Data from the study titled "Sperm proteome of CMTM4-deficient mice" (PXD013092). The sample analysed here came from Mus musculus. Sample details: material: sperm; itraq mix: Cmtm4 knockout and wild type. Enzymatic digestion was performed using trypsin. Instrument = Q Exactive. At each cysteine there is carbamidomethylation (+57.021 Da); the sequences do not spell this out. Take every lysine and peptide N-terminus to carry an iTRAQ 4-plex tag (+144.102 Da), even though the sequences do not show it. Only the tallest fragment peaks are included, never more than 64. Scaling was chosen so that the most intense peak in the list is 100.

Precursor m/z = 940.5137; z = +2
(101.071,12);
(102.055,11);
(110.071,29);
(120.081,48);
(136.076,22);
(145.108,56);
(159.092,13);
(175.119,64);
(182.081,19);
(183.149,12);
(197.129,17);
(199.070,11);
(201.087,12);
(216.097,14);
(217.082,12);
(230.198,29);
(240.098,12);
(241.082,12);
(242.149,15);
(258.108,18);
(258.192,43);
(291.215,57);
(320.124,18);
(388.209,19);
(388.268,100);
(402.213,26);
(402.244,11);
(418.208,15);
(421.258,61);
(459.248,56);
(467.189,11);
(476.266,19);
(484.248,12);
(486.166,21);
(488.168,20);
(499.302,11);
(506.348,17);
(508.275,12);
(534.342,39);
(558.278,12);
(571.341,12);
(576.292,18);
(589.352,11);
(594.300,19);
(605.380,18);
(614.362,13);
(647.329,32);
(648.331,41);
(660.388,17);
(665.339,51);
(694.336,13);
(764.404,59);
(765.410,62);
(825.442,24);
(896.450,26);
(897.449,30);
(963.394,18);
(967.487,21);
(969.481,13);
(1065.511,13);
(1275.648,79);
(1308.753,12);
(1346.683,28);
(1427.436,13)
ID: LYLAPLTTCGNLPFR
Estimated confidence: 90%
Formula: C84[13C]3H138N21[15N]O22S
Residues the ladder does not order: P5-L6, T7-F14
Ion assignments: 1275.648 is y11, 175.119 is y1, 421.258 is b2, 145.108 is tag ion, 665.339 is y12-NH3^2+, 120.081 is imm(F), 258.192 is b1, 534.342 is b3, 230.198 is a1, 1346.683 is y12, 402.213 is y3-NH3, 136.076 is imm(Y), 605.380 is b4, 506.348 is a3, 1065.511 is y9